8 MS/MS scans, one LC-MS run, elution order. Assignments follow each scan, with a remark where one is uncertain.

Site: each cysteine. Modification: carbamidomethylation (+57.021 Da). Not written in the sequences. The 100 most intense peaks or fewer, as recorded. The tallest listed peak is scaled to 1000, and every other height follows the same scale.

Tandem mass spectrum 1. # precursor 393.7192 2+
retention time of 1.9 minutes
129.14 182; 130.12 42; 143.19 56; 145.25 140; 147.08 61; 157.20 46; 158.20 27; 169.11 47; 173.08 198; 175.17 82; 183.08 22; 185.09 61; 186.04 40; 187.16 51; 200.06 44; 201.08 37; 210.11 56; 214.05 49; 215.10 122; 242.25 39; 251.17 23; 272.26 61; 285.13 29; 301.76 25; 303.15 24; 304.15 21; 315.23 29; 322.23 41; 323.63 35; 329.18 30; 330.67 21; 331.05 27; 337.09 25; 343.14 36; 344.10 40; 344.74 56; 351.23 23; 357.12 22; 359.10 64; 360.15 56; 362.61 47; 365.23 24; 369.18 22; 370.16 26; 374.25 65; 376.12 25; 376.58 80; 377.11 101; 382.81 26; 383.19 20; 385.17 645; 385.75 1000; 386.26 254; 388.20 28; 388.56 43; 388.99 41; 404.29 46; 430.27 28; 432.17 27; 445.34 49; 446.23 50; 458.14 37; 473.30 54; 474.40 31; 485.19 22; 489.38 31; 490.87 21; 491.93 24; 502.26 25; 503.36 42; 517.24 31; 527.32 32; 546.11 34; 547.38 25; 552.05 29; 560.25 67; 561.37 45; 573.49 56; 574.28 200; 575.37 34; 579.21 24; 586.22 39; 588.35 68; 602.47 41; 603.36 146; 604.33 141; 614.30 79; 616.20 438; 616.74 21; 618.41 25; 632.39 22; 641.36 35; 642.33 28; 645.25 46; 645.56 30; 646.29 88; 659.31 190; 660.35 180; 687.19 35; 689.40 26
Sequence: no confident match

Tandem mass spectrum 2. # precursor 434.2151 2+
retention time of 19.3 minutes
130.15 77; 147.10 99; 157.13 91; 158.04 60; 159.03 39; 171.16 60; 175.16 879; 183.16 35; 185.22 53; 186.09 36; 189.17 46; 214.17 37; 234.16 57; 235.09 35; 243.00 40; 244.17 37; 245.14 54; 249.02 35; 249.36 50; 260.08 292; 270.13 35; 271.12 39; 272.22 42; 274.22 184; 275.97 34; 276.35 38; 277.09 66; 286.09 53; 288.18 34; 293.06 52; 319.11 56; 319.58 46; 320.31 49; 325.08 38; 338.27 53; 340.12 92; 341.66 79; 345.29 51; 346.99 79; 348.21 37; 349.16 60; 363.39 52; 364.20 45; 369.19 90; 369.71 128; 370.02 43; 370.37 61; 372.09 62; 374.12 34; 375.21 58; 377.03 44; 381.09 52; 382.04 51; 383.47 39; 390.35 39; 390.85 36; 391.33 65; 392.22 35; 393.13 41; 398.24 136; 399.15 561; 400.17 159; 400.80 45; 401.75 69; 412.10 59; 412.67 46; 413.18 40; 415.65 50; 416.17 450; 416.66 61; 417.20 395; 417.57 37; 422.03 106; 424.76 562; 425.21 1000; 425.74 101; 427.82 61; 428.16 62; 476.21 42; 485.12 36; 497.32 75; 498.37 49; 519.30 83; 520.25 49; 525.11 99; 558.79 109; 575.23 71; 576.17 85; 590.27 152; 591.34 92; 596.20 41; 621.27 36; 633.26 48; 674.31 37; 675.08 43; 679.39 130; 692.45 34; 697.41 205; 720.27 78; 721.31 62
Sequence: no confident match

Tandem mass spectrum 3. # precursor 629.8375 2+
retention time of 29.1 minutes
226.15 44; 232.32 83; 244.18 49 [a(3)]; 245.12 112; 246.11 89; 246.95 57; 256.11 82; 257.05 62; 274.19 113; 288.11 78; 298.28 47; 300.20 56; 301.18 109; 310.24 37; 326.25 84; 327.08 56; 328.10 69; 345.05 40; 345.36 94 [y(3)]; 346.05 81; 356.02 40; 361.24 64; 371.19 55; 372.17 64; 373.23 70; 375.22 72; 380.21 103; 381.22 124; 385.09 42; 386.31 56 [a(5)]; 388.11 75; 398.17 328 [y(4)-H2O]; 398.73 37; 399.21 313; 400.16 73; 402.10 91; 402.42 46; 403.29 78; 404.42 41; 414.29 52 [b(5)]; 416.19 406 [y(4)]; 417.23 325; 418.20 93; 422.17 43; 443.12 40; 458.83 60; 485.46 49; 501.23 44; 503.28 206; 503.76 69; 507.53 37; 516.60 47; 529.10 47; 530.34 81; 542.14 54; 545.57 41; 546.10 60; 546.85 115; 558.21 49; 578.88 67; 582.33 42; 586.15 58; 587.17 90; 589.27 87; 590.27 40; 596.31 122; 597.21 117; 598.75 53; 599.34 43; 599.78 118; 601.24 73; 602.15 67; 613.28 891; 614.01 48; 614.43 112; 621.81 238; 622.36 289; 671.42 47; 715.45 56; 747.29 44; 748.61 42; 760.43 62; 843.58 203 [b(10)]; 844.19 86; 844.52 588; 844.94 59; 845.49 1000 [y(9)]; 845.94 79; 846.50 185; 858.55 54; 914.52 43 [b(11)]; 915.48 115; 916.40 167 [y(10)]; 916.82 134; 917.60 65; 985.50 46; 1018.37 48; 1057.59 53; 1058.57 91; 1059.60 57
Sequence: ATVAAATAGEAVAR
Posterior probability: 0.90
Cleavages seen: 4 of 13

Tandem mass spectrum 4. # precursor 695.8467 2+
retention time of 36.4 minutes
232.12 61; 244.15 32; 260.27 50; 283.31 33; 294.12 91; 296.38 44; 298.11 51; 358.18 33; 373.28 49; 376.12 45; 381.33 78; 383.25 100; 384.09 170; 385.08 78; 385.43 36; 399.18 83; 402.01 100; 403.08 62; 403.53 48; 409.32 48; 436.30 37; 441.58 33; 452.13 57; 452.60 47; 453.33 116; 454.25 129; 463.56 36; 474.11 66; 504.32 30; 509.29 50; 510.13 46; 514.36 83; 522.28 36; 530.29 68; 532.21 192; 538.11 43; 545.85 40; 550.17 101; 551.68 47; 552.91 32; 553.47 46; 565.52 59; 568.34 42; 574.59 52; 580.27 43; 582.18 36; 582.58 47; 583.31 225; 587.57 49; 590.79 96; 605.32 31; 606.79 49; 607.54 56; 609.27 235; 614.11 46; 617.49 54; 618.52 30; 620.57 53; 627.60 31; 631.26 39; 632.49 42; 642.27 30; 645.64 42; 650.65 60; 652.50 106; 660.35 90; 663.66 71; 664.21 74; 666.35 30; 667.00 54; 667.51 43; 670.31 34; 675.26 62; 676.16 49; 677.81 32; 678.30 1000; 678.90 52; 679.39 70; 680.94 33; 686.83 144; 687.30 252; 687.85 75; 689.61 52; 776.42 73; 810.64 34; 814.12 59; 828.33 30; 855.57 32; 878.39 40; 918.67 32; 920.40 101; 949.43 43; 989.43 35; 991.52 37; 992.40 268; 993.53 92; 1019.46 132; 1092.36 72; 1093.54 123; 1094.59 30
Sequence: unidentified

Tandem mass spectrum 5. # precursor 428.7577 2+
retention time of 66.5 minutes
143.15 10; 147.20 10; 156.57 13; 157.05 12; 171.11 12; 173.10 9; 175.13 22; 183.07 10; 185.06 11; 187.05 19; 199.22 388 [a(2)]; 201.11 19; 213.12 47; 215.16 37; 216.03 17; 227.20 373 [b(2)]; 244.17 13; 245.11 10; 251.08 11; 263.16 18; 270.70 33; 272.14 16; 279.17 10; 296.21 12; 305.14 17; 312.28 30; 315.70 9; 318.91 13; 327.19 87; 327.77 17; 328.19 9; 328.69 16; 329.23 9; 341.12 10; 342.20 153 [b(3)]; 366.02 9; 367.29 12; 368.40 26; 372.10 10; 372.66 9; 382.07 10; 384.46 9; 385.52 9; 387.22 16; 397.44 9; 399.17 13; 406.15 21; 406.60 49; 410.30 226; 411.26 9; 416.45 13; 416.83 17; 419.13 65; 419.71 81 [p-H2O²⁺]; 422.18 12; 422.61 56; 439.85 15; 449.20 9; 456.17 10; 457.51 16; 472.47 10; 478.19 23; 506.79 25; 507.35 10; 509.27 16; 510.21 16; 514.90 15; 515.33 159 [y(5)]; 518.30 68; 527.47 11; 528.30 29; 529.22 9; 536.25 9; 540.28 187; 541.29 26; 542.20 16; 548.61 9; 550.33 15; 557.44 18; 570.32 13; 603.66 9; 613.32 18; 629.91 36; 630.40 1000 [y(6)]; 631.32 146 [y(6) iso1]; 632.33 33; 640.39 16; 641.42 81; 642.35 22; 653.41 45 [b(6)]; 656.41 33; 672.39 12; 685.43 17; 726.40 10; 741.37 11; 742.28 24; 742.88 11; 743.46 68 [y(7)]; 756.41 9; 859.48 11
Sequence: LLDPLTGK
Posterior probability: 0.90
Cleavages seen: 4 of 7

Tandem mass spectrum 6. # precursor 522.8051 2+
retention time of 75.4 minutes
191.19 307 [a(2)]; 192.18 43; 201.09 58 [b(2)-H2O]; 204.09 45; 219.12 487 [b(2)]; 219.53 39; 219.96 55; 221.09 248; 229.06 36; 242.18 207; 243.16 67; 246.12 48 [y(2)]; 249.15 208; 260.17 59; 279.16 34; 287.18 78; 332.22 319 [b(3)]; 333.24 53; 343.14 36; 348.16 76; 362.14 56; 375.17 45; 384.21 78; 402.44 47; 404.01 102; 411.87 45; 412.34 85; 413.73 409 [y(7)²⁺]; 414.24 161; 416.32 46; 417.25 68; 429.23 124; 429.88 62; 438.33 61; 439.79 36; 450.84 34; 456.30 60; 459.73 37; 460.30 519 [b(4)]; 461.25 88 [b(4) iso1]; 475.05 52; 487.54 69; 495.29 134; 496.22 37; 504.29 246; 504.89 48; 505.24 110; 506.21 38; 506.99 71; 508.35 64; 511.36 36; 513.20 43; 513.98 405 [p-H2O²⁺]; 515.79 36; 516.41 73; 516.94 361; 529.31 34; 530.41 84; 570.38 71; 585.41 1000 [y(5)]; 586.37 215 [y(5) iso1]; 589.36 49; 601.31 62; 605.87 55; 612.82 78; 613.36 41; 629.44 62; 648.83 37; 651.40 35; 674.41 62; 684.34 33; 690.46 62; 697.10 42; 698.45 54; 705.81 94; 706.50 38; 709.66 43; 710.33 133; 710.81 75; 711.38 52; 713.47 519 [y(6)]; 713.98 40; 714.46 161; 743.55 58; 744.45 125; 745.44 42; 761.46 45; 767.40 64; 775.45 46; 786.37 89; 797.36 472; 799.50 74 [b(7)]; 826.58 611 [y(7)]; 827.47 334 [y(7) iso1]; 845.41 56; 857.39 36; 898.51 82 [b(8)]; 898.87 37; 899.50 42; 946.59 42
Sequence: AFLQPELVK
Posterior probability: 0.85
Cleavages seen: 5 of 8

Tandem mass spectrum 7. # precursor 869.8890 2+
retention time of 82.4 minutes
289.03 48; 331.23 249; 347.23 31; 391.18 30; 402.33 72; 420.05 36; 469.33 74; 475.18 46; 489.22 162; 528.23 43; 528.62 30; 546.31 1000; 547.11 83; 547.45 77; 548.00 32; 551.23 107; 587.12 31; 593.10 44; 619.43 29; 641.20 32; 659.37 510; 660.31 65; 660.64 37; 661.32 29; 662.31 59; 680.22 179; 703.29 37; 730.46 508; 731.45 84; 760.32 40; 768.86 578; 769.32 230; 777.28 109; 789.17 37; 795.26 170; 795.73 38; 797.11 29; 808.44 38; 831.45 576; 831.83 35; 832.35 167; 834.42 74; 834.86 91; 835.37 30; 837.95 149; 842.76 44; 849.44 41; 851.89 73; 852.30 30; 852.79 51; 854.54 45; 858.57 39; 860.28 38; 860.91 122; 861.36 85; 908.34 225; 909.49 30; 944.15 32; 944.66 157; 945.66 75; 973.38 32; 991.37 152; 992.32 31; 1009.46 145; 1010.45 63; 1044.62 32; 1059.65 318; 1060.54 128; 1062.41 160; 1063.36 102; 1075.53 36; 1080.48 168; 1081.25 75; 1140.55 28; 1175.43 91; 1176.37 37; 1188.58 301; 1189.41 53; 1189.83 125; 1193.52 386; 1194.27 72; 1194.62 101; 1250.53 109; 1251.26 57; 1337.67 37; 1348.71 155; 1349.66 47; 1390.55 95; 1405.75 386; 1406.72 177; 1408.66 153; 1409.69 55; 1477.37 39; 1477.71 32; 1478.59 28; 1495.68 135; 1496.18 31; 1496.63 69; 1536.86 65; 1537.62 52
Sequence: unassigned

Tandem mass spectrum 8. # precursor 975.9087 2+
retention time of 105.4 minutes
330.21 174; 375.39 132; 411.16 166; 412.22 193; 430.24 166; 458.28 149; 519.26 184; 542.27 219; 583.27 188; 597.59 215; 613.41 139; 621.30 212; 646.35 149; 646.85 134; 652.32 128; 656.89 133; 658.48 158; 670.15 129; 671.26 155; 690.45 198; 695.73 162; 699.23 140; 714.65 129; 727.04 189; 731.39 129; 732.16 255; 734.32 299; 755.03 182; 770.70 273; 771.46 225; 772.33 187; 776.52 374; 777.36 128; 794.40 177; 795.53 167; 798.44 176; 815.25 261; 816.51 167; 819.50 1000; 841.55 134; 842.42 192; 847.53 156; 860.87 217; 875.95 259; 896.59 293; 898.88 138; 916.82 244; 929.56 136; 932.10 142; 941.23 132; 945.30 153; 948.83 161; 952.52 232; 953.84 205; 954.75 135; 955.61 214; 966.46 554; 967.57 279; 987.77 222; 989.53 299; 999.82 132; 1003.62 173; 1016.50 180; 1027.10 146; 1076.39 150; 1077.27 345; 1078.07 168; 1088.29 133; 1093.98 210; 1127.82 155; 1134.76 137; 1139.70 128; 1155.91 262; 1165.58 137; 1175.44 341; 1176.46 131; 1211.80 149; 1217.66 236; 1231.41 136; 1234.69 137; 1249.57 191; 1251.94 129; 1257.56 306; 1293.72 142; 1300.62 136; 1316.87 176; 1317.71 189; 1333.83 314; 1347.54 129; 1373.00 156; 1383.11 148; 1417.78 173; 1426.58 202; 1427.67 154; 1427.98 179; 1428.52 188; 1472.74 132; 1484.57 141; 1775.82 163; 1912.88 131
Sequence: no reliable match

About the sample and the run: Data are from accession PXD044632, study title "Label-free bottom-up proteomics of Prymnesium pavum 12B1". The sample comes from Prymnesium parvum. Sample conditions: strain: 12B1; material: lyophilized cell pellet; extract: tryptic peptides (urea/SDS lysate). The proteins were cleaved with trypsin. Precursors were fragmented using CID; instrument: Orbitrap Fusion. Fragment masses are of low resolution, good to about 0.5 m/z.